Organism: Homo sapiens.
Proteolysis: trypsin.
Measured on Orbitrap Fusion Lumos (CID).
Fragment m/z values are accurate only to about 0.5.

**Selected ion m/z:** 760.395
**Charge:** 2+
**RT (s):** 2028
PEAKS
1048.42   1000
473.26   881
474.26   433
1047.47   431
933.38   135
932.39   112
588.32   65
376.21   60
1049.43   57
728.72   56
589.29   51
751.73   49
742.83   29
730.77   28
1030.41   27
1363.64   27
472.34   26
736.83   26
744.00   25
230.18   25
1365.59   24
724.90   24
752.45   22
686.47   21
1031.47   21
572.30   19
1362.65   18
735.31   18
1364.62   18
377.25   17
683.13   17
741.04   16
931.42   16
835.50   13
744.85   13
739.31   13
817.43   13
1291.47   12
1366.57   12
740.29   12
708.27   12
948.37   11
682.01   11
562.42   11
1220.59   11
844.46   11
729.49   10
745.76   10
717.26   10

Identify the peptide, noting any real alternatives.
(tmt)-AGDVNMDDPK(tmt)
Match confidence: confident

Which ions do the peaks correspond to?
- y(1), 376.21
- y(1) 13C, 377.25
- y(2) or b(3), 473.26
- b(4), 572.30
- y(3), 588.32
- b(5), 686.47
- b(7), 932.39
- y(7), 1047.47

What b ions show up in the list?
b4, b5 and b7.